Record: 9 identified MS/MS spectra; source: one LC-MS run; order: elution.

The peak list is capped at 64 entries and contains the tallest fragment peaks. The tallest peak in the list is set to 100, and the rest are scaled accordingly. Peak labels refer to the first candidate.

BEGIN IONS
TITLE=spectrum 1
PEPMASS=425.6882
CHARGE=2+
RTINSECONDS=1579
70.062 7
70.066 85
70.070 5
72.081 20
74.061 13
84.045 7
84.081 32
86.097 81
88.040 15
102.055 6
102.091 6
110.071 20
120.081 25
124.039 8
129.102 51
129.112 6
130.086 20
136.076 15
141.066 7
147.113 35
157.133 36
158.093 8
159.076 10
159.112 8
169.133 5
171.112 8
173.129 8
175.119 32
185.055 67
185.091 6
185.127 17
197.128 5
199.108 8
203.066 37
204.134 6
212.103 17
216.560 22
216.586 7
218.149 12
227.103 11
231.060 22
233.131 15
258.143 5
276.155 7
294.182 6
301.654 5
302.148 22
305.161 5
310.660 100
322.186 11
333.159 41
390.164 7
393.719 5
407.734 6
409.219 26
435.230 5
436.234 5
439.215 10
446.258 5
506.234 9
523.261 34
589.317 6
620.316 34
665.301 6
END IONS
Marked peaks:
y(1)+ +R 175.119
y(2)+ +F 322.186
y(3)+ +S 409.219
y(4)+ +N 523.261
y(5)+ +P 620.316
y(5)++ 310.660
b(2)+ +DD 231.060
y(1)-NH3+ 158.093
y(2)-NH3+ 305.161
y(4)-NH3+ 506.234
y(5)-H2O++ 301.654
y(5)-NH3++ 302.148
a(1)+ 88.040
a(2)+ 203.066
P immonium 70.066
F immonium 120.081
R immonium 129.112
Call: DDPNSFR [99%]

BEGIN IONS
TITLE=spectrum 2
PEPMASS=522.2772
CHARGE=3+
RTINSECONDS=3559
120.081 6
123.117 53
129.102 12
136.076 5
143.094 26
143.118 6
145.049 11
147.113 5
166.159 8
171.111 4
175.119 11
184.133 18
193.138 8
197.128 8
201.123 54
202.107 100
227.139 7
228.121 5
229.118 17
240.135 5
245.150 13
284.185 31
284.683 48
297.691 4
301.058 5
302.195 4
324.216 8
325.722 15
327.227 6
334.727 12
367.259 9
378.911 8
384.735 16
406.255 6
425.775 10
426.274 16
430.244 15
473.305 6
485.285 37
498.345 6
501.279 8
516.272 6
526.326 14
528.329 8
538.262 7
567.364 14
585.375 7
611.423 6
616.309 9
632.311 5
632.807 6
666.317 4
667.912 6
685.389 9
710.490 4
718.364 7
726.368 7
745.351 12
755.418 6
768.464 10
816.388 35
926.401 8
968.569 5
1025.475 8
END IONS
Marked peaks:
y(1)+ +R 175.119
y(4)+ +TFD 538.262
y(5)+ +Q 666.317
y(7)+ +ME 926.401
y(8)+ +V 1025.475
y(12)++ 726.368
b(2)+ +LG 171.111
y(10)-H2O++ 632.311
y(10)-NH3++ 632.807
a(2)+ 143.118
precursor-H2O+++ 516.272
F immonium 120.081
Call: LGIQKVMEQTFDR [90%]
Probably co-isolated: DLAEDAPWK (2+, m/z 522.75): y(1)+ 147.113, b(2)+ 229.118, y(3)+ 430.244, y(4)+ 501.279, y(5)+ 616.309, y(6)+ 745.351, y(7)+ 816.388

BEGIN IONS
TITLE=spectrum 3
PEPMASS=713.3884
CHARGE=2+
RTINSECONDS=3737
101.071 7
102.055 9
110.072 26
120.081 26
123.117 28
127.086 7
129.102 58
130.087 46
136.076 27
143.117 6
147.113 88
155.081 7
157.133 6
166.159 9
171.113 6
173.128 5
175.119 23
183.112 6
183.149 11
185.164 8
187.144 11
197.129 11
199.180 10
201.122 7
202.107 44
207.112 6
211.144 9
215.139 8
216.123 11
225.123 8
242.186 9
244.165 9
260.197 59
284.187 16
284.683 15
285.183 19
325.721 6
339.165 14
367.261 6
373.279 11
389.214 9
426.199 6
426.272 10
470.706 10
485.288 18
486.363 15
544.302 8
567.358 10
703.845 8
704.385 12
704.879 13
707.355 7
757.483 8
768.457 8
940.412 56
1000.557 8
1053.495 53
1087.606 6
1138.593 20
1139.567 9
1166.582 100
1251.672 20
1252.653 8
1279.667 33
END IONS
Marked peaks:
y(1)+ +K 147.113
y(2)+ +I 260.197
y(3)+ +L 373.279
y(4)+ +L 486.363
y(6)+ +RD 757.483
y(10)+ 1087.606
y(10)++ 544.302
b(2)+ +(pyro)-QL 225.123
b(3)+ +N 339.165
b(4)+ +S 426.199
b(9)+ 940.412
b(9)++ 470.706
b(10)+ +L 1053.495
b(11)+ +L 1166.582
b(12)+ +I 1279.667
y(1)-H2O+ 129.102
y(1)-NH3+ 130.087
y(2)-H2O+ 242.186
b(2)-H2O+ 207.112
a(2)+ 197.129
a(12)+ 1251.672
precursor-H2O++ 704.385
precursor-NH3++ 704.879
Q immonium 101.071
Call: (pyro)-QLNSGADRDLLIK [99%]

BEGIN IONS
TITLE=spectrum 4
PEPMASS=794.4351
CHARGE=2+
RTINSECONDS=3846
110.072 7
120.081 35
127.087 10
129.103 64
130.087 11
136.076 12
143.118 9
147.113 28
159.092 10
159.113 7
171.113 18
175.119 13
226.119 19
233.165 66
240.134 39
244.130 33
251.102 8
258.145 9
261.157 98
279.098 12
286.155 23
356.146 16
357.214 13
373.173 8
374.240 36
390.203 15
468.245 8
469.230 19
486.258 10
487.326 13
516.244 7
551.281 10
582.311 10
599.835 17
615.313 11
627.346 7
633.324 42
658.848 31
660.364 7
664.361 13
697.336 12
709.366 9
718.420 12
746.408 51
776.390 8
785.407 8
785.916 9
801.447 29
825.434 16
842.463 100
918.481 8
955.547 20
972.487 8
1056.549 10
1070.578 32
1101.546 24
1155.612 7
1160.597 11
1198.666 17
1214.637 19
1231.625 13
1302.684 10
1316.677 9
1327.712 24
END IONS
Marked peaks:
y(1)+ +K 147.113
y(3)+ +LN 374.240
y(4)+ +I 487.326
y(7)+ +PEE 842.463
y(8)+ +I 955.547
y(9)+ +D 1070.578
y(10)+ +K 1198.666
y(10)++ 599.835
b(2)+ +FL 261.157
b(3)+ +E 390.203
b(5)+ +KD 633.324
b(6)+ +I 746.408
b(9)+ +PEE 1101.546
b(9)++ 551.281
b(10)+ +I 1214.637
b(11)+ +L 1327.712
b(11)++ 664.361
y(1)-H2O+ 129.103
y(1)-NH3+ 130.087
y(2)-NH3+ 244.130
y(3)-NH3+ 357.214
y(7)-NH3+ 825.434
b(5)-H2O+ 615.313
a(2)+ 233.165
precursor-NH3++ 785.916
internal EK-H2O 240.134
internal EK 258.145
internal PEE 356.146
internal EKD 373.173
internal IPEE 469.230
internal LEKD 486.258
internal PEEIL 582.311
F immonium 120.081
Call: FLEKDIPEEILNK [99%]

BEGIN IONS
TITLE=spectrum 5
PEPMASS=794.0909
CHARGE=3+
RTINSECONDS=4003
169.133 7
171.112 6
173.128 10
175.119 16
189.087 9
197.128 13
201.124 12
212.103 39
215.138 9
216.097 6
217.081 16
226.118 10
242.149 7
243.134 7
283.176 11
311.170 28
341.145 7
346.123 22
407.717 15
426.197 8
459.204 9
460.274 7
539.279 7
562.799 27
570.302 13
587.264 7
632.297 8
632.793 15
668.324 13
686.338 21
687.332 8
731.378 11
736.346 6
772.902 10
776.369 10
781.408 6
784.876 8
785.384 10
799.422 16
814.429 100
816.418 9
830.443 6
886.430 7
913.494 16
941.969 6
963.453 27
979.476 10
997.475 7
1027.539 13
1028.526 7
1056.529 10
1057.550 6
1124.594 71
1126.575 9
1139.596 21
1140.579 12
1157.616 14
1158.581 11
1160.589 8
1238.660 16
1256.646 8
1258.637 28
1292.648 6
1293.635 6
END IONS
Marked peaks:
y(4)+ 460.274
y(7)+ +PQE 814.429
y(7)++ 407.717
y(8)+ +V 913.494
y(9)+ +N 1027.539
y(10)+ +P 1124.594
y(10)++ 562.799
b(2)+ +SE 217.081
b(3)+ +E 346.123
b(4)+ +I 459.204
b(5)+ +Q 587.264
b(6)+ +V 686.338
b(7)+ +I 799.422
b(10)+ +KET 1157.616
b(6)-H2O+ 668.324
b(7)-H2O+ 781.408
b(10)-H2O+ 1139.596
b(10)-NH3+ 1140.579
b(10)-H2O++ 570.302
b(11)-H2O+ 1238.660
a(2)+ 189.087
internal VP-CO 169.133
internal TV-CO 173.128
internal VP 197.128
internal TV 201.124
internal PN 212.103
internal EI-CO 215.138
internal PQ 226.118
internal IQ 242.149
internal EI 243.134
internal VPN 311.170
internal PQEA 426.197
internal PQEAL 539.279
Call: SEEIQVIKETVPNVPQEALEK [99%]

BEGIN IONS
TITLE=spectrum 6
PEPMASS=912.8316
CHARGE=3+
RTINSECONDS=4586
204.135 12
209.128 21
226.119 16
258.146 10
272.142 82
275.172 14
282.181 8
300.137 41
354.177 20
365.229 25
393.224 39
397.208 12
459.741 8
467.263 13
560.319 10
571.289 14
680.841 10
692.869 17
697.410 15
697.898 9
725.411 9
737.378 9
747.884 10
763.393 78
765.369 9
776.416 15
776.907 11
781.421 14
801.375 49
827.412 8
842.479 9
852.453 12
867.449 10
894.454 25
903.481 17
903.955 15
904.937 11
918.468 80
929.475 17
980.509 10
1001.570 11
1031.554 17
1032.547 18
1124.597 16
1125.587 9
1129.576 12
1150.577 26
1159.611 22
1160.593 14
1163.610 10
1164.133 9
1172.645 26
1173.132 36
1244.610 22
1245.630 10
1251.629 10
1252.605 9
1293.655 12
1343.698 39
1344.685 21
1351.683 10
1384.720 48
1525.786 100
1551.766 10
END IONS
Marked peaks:
y(2)+ +GK 204.135
y(5)+ +AWV 560.319
y(13)+ 1343.698
y(23)++ 1172.645
b(4)+ 393.224
b(9)+ 842.479
b(14)++ 697.410
b(21)++ 1032.547
b(23)++ +IA 1124.597
y(20)-NH3++ 1031.554
y(23)-H2O++ 1163.610
y(23)-NH3++ 1164.133
a(4)+ 365.229
Call: AALHPPALAILSHTPDGATQTIAWVGK [90%]

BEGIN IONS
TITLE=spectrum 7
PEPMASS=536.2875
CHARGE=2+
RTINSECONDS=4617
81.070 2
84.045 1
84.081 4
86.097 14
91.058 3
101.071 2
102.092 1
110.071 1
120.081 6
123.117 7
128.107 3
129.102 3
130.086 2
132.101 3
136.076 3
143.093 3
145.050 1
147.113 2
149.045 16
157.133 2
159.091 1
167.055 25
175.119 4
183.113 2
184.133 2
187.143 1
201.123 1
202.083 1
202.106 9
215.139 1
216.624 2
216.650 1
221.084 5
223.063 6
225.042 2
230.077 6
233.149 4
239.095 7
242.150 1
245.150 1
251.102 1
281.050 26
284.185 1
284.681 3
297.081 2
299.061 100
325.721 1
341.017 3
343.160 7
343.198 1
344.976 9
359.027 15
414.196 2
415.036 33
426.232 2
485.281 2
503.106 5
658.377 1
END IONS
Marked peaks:
y(1)+ +L 132.101
y(2)+ +T 233.149
y(6)+ 658.377
b(2)+ +ND 230.077
b(3)+ +L 343.160
b(4)+ +A 414.196
y(2)-H2O+ 215.139
y(3)-H2O+ 343.198
a(2)+ 202.083
Q-NH3 immonium 84.045
L/I immonium 86.097
Q immonium 101.071
Call: NDLAPSLQTL [90%]

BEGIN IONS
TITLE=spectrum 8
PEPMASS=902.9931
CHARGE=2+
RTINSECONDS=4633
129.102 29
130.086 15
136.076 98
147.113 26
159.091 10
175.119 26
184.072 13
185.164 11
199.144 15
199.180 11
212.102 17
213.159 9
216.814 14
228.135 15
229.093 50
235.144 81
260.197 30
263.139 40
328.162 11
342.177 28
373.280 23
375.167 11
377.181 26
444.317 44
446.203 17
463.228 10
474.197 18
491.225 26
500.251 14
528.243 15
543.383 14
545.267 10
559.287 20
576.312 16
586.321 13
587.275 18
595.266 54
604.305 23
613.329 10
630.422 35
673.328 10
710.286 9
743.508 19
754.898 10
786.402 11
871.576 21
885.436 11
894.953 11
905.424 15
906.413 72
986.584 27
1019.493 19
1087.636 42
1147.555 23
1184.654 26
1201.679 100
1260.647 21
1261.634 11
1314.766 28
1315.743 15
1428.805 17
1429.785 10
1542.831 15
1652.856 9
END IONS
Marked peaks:
y(1)+ +K 147.113
y(2)+ +L 260.197
y(3)+ +L 373.280
y(4)+ +A 444.317
y(5)+ +V 543.383
y(6)+ +S 630.422
y(7)+ +L 743.508
y(9)+ +DQ 986.584
y(10)+ +T 1087.636
y(11)+ +N 1201.679
y(12)+ +L 1314.766
y(13)+ +N 1428.805
y(14)+ +N 1542.831
b(2)+ +YV 263.139
b(3)+ +N 377.181
b(4)+ +N 491.225
b(5)+ +L 604.305
y(1)-H2O+ 129.102
y(1)-NH3+ 130.086
y(11)-NH3+ 1184.654
b(4)-NH3+ 474.197
b(5)-NH3+ 587.275
a(2)+ 235.144
a(4)+ 463.228
a(5)+ 576.312
internal NL 228.135
internal NN 229.093
internal VNN 328.162
internal NNL 342.177
Y immonium 136.076
Call: YVNNLNTDQLSVALLK [99%]

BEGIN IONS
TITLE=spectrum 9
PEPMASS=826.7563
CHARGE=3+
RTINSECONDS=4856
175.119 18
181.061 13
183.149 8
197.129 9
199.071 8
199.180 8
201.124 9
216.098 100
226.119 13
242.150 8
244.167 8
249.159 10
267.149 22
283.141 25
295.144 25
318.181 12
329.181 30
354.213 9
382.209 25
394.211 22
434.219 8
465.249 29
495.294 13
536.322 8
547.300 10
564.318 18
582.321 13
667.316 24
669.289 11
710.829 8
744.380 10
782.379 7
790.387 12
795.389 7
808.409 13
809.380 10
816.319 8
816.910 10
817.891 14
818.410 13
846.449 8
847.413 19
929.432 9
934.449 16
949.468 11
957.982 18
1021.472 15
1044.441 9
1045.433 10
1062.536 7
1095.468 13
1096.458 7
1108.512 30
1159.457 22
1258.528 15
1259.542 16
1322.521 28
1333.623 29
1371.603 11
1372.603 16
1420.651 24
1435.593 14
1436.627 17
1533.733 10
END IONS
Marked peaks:
y(4)+ 434.219
y(5)+ +L 547.300
y(8)+ +GAD 790.387
y(9)+ +G 847.413
y(10)+ +S 934.449
y(11)+ +S 1021.472
y(12)+ +S 1108.512
y(14)+ +PQ 1333.623
y(14)++ 667.316
y(15)+ +S 1420.651
y(15)++ 710.829
y(16)+ +I 1533.733
y(17)++ +V 816.910
y(20)++ +PGQ 957.982
b(2)+ +FF 295.144
b(3)+ +V 394.211
b(4)+ +A 465.249
b(5)+ +V 564.318
b(8)+ +PGQ 846.449
y(20)-NH3++ 949.468
a(2)+ 267.149
a(5)+ 536.322
internal PGQ 283.141
internal FVA 318.181
internal VPGQ 382.209
internal PGQVI 495.294
internal PGQVIS 582.321
Call: FFVAVPGQVISPQSSSGGADLTADK [99%]
Probably co-isolated: SQLYDDLM(ox)DEFMK (2+, m/z 825.85): b(2)+ 216.098, b(3)+ 329.181, y(5)+ 669.289, y(8)+ 1044.441, y(9)+ 1159.457, y(10)+ 1322.521

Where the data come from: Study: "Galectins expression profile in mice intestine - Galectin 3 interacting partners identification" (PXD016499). The biological source of the sample is Mus musculus. Jejunum enterocyte lysates (Triton X-100/NP40); lactose-agarose pull-down with on-bead trypsin/LysC digestion, or Gal3-His Ni-NTA pull-down, SDS-PAGE band, in-gel digestion, StageTip desalting; nanoLC-MS/MS on Q Exactive HF-X or Orbitrap Fusion. Sample conditions: strain: C57BL/6; material: jejunum enterocytes. The protein sample was treated with trypsin for digestion. Fragmentation was done with HCD.